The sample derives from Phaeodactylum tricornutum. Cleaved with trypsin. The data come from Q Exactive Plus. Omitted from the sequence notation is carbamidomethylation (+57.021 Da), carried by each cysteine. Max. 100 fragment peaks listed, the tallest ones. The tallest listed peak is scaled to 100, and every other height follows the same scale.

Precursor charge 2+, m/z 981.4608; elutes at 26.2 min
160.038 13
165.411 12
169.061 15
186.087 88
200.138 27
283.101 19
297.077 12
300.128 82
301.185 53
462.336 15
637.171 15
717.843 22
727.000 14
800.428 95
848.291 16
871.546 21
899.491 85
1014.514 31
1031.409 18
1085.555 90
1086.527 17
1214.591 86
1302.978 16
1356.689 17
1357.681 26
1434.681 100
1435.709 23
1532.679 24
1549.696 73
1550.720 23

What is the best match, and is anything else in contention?
GQNIDGYEADVGGKQEGPK (very strong)

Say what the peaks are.
301.185 -> y3 | 800.428 -> y8 | 899.491 -> y9 | 1014.514 -> y10 | 1085.555 -> y11 | 1214.591 -> y12 | 1434.681 -> y14 | 717.843 -> y14++ | 1549.696 -> y15 | 186.087 -> b2 | 300.128 -> b3 | 1532.679 -> b15 | 169.061 -> b2-NH3 | 283.101 -> b3-NH3

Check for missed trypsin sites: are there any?
missed=1; after K14.

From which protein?
Uncharacterized protein (PHATRDRAFT_44725, B7FVF0), residues 123 to 141.

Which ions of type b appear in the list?
b2, b3 and b15.